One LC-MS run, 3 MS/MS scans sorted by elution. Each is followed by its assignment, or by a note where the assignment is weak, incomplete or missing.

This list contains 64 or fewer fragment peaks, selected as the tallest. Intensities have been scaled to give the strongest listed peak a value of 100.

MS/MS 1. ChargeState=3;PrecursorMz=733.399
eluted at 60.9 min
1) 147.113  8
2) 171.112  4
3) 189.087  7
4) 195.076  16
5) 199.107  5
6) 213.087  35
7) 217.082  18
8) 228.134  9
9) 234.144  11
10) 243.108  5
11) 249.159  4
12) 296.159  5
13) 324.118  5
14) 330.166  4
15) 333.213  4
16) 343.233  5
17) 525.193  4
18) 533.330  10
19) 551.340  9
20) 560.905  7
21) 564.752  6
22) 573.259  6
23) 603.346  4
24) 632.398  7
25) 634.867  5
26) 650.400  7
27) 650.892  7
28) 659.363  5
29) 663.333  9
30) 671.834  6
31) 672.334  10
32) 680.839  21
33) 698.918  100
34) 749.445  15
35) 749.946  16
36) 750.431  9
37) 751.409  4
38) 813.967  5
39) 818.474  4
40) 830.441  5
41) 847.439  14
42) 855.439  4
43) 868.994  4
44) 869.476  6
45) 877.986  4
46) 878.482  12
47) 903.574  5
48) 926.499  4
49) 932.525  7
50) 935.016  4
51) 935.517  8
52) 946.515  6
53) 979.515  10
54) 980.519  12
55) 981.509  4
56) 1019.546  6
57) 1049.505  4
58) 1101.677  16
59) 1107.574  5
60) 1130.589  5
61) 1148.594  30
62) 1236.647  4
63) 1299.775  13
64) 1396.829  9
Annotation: 147.113 = y1; 343.233 = y3; 903.574 = y8; 1101.677 = y10; 551.340 = y10++; 1299.775 = y12; 650.400 = y12++; 1396.829 = y13; 698.918 = y13++; 749.445 = y14++; 813.967 = y15++; 877.986 = y16++; 935.016 = y17++; 217.082 = b2; 330.166 = b3; 868.994 = y16-H2O++; 869.476 = y16-NH3++; 926.499 = y17-NH3++; 189.087 = a2; 296.159 = internal TPP; 749.946 = y14++ isotope; 935.517 = y17++ isotope
Sequences that fit: {"SEINQQ[+0.9840]TPPTPTPRPPLPVK": "possible, 55%", "SEINQ[+0.9840]QTPPTPTPRPPLPVK": "unlikely, 25%", "SEIN[+0.9840]QQTPPTPTPRPPLPVK": "unlikely, 20%"}
Protein match: Phosphatidylinositol 3,4,5-trisphosphate 5-phosphatase 1 (INPP5D, Q92835)

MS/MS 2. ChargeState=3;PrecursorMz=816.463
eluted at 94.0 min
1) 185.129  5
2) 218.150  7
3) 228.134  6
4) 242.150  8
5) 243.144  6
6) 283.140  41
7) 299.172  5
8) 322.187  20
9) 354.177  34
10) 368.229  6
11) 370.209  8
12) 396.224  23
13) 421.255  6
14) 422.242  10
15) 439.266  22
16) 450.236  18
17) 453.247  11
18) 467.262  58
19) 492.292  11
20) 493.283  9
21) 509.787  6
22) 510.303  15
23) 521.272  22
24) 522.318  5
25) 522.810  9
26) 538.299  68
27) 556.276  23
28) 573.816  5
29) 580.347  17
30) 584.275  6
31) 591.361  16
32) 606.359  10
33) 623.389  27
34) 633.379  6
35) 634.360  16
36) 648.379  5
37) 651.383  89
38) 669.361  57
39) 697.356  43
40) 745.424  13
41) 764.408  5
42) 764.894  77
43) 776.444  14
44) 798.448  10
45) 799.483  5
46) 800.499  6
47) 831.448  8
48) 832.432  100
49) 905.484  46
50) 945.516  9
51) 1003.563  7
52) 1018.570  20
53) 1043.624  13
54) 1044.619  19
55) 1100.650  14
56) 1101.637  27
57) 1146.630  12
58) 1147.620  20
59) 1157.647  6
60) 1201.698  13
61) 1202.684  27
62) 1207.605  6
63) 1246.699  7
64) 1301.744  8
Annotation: 218.150 = y2; 800.499 = y7; 1044.619 = y9; 522.810 = y9++; 1101.637 = y10; 1202.684 = y11; 1301.744 = y12; 651.383 = y12++; 185.129 = b2; 421.255 = b4; 492.292 = b5; 591.361 = b6; 648.379 = b7; 776.444 = b8; 905.484 = b9; 453.247 = b9++; 1018.570 = b10; 509.787 = b10++; 1146.630 = b11; 573.816 = b11++; 228.134 = internal AVG
Sequences that fit: {"AIVHAVGQELQVTGPFN[+0.9840]LQLIAK": "possible, 45%", "AIVHAVGQELQVTGPFNLQ[+0.9840]LIAK": "possible, 40%", "AIVHAVGQELQVTGPFNLQLIAK with an M+1 precursor": "unlikely, 15%"}
Protein match: Multifunctional protein CAD (CAD, P27708)

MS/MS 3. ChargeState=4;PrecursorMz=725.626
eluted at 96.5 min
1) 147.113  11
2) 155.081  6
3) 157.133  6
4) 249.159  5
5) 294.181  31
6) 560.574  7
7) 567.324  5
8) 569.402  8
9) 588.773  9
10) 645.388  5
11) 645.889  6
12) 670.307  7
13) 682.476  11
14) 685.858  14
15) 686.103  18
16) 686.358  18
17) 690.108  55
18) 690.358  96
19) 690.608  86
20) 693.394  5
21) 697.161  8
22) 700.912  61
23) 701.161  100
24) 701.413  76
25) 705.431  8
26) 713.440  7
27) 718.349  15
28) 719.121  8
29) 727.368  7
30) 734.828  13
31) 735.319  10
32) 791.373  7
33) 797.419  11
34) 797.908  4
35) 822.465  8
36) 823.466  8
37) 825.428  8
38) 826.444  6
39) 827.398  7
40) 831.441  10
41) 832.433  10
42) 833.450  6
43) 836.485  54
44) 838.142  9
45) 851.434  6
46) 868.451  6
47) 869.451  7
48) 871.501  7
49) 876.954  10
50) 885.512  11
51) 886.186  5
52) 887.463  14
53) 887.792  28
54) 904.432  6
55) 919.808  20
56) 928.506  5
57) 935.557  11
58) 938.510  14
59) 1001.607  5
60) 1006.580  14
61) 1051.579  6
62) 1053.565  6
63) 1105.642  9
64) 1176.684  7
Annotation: 147.113 = y1; 294.181 = y2; 822.465 = y6; 935.557 = y7; 1006.580 = y8; 1105.642 = y9; 1176.684 = y10; 645.388 = y11++; 690.358 = y18+++; 868.451 = y22+++; 887.463 = y23+++; 919.808 = y24+++; 690.108 = y24++++; 869.451 = b24+++; 700.912 = y12-H2O++; 645.889 = y11++ isotope; 701.413 = y12-H2O++ isotope; 823.466 = y6 isotope; 887.792 = y23+++ isotope
Sequences that fit: {"AAPGSQRYSQTGNYELAVALSRWVFK": "probable, 90%"}
Modified residues: none; Formula: C131H199N37O38; Bond coverage: 12 of 25; Protein match: Dolichyl-diphosphooligosaccharide--protein glycosyltransferase 48 kDa subunit (DDOST, P39656)

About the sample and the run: The sample is from Homo sapiens. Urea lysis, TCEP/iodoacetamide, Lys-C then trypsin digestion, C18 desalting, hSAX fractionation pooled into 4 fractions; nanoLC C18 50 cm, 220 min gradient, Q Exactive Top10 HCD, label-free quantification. The sample: strain: NB4; material: cells; medium: RPMI-1640; method: label-free nanoLC-MS/MS, Q Exactive, Top10 HCD. Digestion enzyme: trypsin. Fragmented by HCD.